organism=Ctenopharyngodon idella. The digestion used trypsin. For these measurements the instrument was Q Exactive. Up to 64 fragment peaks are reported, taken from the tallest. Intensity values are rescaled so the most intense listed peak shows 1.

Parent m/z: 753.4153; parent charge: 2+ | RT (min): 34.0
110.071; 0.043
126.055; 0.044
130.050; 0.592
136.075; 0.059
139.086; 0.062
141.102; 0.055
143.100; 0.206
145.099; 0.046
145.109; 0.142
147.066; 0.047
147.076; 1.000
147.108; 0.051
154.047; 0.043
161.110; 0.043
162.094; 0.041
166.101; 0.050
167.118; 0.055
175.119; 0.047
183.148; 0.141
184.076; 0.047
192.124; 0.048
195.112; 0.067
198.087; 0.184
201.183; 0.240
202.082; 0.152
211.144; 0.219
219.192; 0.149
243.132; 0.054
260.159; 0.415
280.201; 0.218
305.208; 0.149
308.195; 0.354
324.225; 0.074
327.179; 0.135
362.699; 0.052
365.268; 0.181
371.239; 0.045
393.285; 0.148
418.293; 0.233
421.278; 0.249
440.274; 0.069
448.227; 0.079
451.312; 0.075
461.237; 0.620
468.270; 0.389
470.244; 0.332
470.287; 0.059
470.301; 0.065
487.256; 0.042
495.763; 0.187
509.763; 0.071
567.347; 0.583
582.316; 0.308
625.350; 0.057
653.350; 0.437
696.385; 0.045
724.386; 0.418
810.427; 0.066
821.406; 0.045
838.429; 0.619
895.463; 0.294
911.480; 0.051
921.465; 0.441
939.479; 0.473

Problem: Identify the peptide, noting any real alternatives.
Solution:
1. (+304.21)-YNAANTPPLLQ: high

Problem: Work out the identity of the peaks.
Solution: y1 +Q = 147.08, y2 +L = 260.16, y4 +PL = 470.30, y5 +P = 567.35, b1 +(+304.21)-Y = 468.27, b2 +N = 582.32, b3 +A = 653.35, b4 +A = 724.39, b5 +N = 838.43, b6 +T = 939.48, y1-17 = 130.05, y2-17 = 243.13, b5-17 = 821.41, b6-18 = 921.47, a1 = 440.27, a3 = 625.35, a6 = 911.48, PP-28 internal = 167.12, PL-28 internal = 183.15, PP internal = 195.11, PL internal = 211.14, PPL internal = 308.20, PLL internal = 324.23, PPLL internal = 421.28, Imm-Y = 136.08, whole tag = 305.21